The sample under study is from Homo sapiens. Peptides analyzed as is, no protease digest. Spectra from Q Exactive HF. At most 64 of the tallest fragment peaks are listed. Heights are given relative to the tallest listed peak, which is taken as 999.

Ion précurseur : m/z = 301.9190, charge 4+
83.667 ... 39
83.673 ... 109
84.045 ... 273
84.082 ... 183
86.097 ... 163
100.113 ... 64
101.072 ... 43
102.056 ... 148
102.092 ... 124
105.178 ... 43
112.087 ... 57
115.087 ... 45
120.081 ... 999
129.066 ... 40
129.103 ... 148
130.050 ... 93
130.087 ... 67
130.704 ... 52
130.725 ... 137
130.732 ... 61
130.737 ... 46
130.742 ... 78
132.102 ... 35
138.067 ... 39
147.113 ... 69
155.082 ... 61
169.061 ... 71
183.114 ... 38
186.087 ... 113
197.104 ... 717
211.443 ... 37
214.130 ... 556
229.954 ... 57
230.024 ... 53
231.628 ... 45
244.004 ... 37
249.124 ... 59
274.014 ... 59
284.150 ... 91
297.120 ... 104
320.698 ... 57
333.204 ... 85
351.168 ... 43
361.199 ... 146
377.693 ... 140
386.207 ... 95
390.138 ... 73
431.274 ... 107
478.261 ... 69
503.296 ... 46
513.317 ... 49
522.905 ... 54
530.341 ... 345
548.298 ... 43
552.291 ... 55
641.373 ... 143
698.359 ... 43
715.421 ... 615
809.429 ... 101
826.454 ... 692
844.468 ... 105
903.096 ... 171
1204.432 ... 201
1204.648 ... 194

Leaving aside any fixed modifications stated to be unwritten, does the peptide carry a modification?
Negative.

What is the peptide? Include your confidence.
GRFEGQVRQK (99%)

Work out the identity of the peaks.
ion	m/z
Imm-F	120.081
b(2)-NH3+	197.104
y(7)-H2O+	826.454
y(6)+	715.421
b(2)+	214.130
y(4)+	530.341
Imm-E-H2O	84.045
Imm-K-NH3	84.082
y(1)-H2O+	129.103
Imm-E	102.056
b(3)+	361.199
y(5)-NH3+	641.373
int(GQ)	186.087
y(3)+	431.274
y(7)+	844.468
a(3)+	333.204
y(1)+	147.113
y(1)-NH3+	130.087
Imm-R-NH3	112.087
y(4)-NH3+	513.317
Imm-Q	101.072

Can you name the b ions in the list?
b2 and b3.